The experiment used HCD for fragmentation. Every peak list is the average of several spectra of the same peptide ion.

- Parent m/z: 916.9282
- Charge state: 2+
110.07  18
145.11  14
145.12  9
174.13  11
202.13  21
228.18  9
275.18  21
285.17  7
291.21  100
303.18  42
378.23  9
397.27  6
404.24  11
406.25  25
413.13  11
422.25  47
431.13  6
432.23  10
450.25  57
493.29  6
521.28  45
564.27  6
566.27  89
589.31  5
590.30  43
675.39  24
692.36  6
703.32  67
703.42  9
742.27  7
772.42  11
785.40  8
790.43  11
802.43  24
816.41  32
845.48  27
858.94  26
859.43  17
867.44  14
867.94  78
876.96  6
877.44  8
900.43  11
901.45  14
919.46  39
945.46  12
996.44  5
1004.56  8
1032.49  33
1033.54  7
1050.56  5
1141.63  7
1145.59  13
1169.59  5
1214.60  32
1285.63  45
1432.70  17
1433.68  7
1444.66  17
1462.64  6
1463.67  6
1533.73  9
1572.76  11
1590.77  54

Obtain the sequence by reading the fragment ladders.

Converting the precursor at m/z 916.9282 (2+) to neutral mass gives 1831.842 Da.

The y ladder begins at 19.018 (water plus a proton) and is read from the C-terminus:
y1 291.21: +272.19 = K(+144.10)
y2 406.25: +115.04 = D
y 566.27: +160.02 = a gap that could be C + G
y 703.32: +137.05 = H
y 816.41: +113.09 = L/I
y 945.46: +129.05 = E
y 1032.49: +87.03 = S
y 1145.59: +113.10 = L/I
Step from the final y ion to the whole peptide (MH+): 687.26 = a gap of unknown composition

b-ion series, N-terminus onward, starting at 1.007 (a proton):
b1 202.13: +201.12 = G with the terminal +144.10
b2 303.18: +101.05 = T
b3 450.25: +147.07 = F
b4 521.28: +71.03 = A

The complement of y 1145.59 lies 166.99 from b 521.28: S(+79.97)

Together the steps give (itraq4)-GTFAS(ph)LSELH{160.02}DK(itraq4), with each open stretch written as its mass. Each L may be isoleucine.

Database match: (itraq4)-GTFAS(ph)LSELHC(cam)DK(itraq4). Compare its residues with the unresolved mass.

Gap 160.02 -> C(cam) (160.031)
The peptide's calculated mass is 1831.842 Da.

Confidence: confident, 98%
Fragment annotation: 291.21 y1; 566.27 y3; 867.94 prec-H3PO4++; 703.32 y4; 450.25 b3; 422.25 a3; 521.28 b4; 1285.63 y10-H3PO4; 590.30 b5-H3PO4; 303.18 b2; 919.46 b8-H3PO4; 1032.49 y7; 1214.60 y9-H3PO4; 816.41 y5; 406.25 y2; 275.18 a2; 202.13 b1; 110.07 imm(H); 1444.66 b12-H3PO4; 1432.70 y11-H3PO4; 145.11 cleaved tag; 1145.59 y8; 945.46 y6; 790.43 b7-H3PO4; 413.13 int HC(cam)D; 174.13 a1; 432.23 b3-H2O; 1533.73 y12-H3PO4; 285.17 b2-H2O; 1433.68 y11-H3PO4 isotope; 493.29 a4